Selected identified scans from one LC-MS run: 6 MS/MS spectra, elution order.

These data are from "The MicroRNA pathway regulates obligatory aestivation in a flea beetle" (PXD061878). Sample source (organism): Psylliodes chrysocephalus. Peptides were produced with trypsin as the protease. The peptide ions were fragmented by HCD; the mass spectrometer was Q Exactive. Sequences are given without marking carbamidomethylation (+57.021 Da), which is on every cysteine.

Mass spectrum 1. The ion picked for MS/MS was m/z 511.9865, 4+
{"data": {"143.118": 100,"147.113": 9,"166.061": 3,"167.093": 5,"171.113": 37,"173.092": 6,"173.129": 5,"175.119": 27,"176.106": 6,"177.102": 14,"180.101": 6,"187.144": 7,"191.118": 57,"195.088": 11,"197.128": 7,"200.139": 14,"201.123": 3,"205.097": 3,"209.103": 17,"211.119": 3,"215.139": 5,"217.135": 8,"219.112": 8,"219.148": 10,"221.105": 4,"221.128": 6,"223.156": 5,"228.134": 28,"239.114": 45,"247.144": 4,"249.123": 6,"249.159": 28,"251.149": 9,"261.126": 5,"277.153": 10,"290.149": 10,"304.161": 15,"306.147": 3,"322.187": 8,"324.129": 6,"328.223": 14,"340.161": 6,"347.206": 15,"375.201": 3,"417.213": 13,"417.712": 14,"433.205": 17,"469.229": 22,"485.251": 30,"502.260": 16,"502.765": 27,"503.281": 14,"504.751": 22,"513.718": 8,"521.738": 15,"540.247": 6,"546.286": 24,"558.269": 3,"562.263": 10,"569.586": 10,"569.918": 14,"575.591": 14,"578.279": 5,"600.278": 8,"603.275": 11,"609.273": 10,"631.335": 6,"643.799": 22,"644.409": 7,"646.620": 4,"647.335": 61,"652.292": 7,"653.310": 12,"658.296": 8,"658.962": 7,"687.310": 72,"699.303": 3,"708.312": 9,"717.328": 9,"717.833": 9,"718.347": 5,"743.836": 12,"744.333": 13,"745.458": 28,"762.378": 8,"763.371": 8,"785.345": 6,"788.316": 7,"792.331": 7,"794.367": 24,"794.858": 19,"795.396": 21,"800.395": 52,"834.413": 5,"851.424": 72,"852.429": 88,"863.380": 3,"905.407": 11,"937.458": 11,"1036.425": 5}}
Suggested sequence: AFTHTAEYDAHISDYFR selected as M+1
Probability: 99%
Modifications: none
Calculated monoisotopic mass: 2042.9123 Da
Neutral mass: 2043.917 Da (M+1 peak)
Peaks accounted for:
175.119,y1
191.118,a2
219.112,b2
306.147,b6-H2O++
322.187,y2
324.129,internal-DAH
340.161,internal-THT
469.229,y7++
485.251,y3
504.751,y8++
540.247,b5-H2O
558.269,b5
562.263,y9++
575.591,y14+++
600.278,y4
609.273,y15+++
643.799,y10++
658.296,y16+++
687.310,y5
699.303,y11-H2O++
708.312,y11++
743.836,y12++
744.333,y12++ M+1
785.345,y13-H2O++
794.367,y13++
800.395,y6
937.458,y7
1036.425,b9

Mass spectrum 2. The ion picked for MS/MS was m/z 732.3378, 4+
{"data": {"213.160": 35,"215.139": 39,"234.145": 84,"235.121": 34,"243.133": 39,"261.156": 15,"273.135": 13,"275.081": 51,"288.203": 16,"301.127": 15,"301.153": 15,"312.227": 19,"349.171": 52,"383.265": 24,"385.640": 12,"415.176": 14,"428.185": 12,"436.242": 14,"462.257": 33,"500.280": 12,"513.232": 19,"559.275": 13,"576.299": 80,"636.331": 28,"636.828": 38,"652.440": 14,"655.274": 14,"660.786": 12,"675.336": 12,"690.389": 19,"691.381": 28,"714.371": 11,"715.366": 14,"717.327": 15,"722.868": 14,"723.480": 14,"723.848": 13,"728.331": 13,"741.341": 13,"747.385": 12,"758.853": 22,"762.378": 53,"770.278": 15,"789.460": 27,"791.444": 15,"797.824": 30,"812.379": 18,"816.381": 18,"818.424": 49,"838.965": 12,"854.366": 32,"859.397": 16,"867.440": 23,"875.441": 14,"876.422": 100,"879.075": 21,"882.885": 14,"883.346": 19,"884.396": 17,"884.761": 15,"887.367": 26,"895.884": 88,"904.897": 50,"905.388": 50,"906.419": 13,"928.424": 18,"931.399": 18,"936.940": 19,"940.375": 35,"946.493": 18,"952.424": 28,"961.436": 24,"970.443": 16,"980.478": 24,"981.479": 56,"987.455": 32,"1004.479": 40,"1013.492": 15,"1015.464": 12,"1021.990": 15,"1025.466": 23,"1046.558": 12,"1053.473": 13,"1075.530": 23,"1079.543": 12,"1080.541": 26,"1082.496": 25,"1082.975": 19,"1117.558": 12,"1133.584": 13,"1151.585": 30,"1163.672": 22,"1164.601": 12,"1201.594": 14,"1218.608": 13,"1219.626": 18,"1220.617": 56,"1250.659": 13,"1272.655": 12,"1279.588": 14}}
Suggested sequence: NCPHTCIGISDSHDLTLQNWNIDSK selected as M+1
Probability: 99%
Modifications: only the fixed ones
Calculated monoisotopic mass: 2924.3181 Da
Neutral mass: 2925.322 Da (M+1 peak)
Peaks accounted for:
215.139,internal-LT
234.145,y2
235.121,internal-PH
273.135,internal-NW-CO
275.081,b2
301.127,internal-NW
349.171,y3
385.640,b6++
415.176,internal-NWN
462.257,y4
576.299,y5
762.378,y6
770.278,b6
797.824,b14++
854.366,b15++
859.397,y7-NH3
876.422,y7
883.346,b7
895.884,b16-H2O++
904.897,b16++
928.424,y16-NH3++
936.940,y16++
940.375,b8
952.424,b17-H2O++
961.436,b17++
987.455,y8-NH3
1004.479,y8
1013.492,y18-NH3++
1021.990,y18++
1025.466,b18++
1053.473,b9
1082.496,b19++
1117.558,y9
1201.594,y10-NH3
1218.608,y10

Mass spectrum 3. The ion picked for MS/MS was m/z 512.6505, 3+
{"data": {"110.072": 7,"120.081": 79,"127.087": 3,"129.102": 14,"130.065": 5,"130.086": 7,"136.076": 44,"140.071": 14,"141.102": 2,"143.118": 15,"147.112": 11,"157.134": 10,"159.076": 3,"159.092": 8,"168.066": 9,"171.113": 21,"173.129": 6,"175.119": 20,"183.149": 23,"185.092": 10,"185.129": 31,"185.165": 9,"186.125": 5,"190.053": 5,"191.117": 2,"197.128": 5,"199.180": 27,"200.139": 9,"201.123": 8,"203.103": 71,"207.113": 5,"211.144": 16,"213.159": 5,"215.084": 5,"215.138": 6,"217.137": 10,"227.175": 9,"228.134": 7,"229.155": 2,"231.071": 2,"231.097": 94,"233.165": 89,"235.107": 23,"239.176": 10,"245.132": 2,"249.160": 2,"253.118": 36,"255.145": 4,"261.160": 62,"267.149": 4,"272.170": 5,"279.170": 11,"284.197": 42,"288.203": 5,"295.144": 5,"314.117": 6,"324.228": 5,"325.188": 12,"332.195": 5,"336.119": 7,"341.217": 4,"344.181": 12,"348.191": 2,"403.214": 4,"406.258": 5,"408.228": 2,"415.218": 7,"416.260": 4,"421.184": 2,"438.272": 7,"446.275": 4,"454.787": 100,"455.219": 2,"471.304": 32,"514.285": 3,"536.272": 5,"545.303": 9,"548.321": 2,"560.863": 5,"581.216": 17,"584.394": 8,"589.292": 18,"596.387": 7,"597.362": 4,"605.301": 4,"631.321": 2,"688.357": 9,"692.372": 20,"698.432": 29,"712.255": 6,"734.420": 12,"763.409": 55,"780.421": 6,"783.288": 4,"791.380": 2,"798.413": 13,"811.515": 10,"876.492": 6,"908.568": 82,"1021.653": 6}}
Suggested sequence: TEIAVLPINLPAKR selected as M+1
Probability: 99%
Modifications: none
Calculated monoisotopic mass: 1533.9243 Da
Neutral mass: 1534.930 Da (M+1 peak)
Peaks accounted for:
175.119,y1
203.103,a2
231.097,b2
284.197,internal-IAV
324.228,internal-LPI
325.188,internal-PIN
341.217,internal-INL
344.181,b3
406.258,y7++
415.218,b4
438.272,internal-LPIN
446.275,y8-NH3++
454.787,y8++
471.304,y4
514.285,b5
560.863,y10++
584.394,y5
596.387,y11++
698.432,y6
811.515,y7
908.568,y8
1021.653,y9

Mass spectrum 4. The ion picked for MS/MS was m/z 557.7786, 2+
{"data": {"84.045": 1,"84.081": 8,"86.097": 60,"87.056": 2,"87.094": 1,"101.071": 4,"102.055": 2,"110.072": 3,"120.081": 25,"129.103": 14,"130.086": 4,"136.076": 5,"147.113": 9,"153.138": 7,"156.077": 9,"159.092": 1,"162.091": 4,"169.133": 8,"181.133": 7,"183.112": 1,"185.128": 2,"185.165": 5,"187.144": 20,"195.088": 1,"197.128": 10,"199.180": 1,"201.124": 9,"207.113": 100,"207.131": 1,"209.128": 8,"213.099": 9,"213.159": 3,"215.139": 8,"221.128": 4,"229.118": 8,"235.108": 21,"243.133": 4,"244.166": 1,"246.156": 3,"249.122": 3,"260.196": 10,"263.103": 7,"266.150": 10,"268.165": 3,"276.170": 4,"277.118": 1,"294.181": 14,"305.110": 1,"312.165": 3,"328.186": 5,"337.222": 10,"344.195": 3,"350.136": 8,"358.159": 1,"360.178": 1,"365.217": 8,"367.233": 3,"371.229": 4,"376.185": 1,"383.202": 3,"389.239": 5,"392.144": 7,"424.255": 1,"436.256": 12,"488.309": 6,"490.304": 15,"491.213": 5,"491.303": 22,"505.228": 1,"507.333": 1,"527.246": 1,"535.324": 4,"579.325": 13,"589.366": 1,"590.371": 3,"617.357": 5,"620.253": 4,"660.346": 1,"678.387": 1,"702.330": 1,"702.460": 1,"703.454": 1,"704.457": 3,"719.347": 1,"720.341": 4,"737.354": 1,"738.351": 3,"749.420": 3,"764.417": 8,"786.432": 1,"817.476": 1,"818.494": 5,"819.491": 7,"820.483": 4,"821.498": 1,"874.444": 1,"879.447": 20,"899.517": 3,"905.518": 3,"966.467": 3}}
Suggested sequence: SFDFEVELK selected as M+1
Probability: 99%
Modifications: none
Calculated monoisotopic mass: 1112.5390 Da
Neutral mass: 1113.543 Da (M+1 peak)
Peaks accounted for:
84.045,imm. E-H2O
84.081,imm. K-NH3
86.097,imm. L/I
102.055,imm. E
120.081,imm. F
129.103,y1-H2O
130.086,y1-NH3
147.113,y1
201.124,internal-EV-CO
207.113,a2
215.139,internal-EL-CO
229.118,internal-EV
235.108,b2
243.133,internal-EL
249.122,internal-FE-CO
260.196,y2
263.103,internal-FD
277.118,internal-FE
350.136,b3
358.159,internal-EVE
371.229,y3-H2O
376.185,internal-FEV
389.239,y3
392.144,internal-DFE
488.309,y4
491.213,internal-DFEV
505.228,internal-FEVE
617.357,y5
764.417,y6
879.447,y7

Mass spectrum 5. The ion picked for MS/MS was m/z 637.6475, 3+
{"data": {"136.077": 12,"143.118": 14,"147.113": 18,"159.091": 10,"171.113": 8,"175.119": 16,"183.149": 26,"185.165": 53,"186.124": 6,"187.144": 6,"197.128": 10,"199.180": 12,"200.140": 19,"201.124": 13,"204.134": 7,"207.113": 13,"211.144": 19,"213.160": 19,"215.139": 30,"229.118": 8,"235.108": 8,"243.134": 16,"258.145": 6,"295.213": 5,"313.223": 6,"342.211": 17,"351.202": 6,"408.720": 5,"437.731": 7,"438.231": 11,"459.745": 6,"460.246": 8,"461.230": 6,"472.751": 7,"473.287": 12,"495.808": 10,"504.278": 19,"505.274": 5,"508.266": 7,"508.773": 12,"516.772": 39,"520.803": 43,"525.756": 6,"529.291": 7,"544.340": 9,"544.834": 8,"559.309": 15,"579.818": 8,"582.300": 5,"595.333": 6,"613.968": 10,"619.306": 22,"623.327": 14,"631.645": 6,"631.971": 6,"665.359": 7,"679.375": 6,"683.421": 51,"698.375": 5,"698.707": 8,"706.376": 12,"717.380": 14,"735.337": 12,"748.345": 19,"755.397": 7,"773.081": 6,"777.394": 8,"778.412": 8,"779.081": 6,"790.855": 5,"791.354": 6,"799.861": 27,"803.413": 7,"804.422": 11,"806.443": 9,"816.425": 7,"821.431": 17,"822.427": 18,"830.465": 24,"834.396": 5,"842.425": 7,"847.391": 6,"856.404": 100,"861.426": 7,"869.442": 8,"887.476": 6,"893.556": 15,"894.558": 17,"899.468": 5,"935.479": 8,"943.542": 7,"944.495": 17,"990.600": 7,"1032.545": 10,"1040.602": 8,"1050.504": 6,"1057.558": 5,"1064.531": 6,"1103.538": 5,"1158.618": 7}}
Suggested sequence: AKLEQTLDELEDSLER, carrying a sodium ion in place of a proton (+21.982 Da) at an undetermined site
Probability: 90%
Neutral mass: 1909.921 Da
Peaks accounted for:
175.119,y1
200.140,b2
295.213,b3-H2O
313.223,b3
461.230,b8++
504.278,y4
525.756,b9++
582.300,b10++
613.968,y15+++
619.306,y5
631.645,p-H2O+++
631.971,p-NH3+++
735.337,y12++
748.345,y6
790.855,y13-H2O++
791.354,y13-NH3++
799.861,y13++
847.391,y14-H2O++
856.404,y14++
861.426,y7
1050.504,b9

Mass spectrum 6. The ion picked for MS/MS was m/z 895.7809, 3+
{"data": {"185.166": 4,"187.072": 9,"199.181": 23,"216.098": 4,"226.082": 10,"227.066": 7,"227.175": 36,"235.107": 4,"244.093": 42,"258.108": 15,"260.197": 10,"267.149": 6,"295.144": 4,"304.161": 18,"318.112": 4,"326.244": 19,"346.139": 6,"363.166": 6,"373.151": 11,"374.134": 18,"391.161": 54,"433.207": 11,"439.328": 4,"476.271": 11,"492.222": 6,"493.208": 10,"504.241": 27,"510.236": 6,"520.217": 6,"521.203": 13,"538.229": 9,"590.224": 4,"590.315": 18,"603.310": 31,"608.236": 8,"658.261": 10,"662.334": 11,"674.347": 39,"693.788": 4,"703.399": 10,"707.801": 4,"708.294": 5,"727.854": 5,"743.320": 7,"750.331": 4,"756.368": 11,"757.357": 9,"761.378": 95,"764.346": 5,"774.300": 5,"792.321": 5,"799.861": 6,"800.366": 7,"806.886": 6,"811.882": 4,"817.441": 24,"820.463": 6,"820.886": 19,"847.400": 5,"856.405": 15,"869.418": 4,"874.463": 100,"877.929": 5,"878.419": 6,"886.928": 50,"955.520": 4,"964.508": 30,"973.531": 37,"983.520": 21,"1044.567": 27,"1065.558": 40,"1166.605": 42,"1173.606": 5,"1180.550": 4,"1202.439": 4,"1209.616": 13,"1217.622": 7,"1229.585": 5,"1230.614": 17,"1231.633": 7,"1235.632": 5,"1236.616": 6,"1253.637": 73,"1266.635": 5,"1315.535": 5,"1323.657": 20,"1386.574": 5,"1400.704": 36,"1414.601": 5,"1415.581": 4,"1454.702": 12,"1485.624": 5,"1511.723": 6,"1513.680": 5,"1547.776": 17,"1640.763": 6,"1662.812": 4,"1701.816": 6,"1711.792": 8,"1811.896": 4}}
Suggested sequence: ILVIEDHYPEGGMGEAVLSAVAEER selected as M+1
Probability: 99%
Modifications: none
Calculated monoisotopic mass: 2683.3163 Da
Neutral mass: 2684.321 Da (M+1 peak)
Peaks accounted for:
187.072,internal-EG
199.181,a2
226.082,internal-EGG-H2O
227.175,b2
244.093,internal-EGG
258.108,internal-GEA
304.161,y2
318.112,internal-MGE
326.244,b3
433.207,y3
439.328,b4
504.241,y4
603.310,y5
662.334,b12++
674.347,y6
727.854,b13++
756.368,b14++
761.378,y7
811.882,b15-H2O++
820.463,b7
820.886,b15++
847.400,b16-H2O++
856.405,b16++
874.463,y8
955.520,y9-H2O
973.531,y9
983.520,b8
1044.567,y10
1173.606,y11
1209.616,b10
1229.585,y23++
1266.635,b11
1323.657,b12
1454.702,b13
1511.723,b14
1640.763,b15
1701.816,y17
1711.792,b16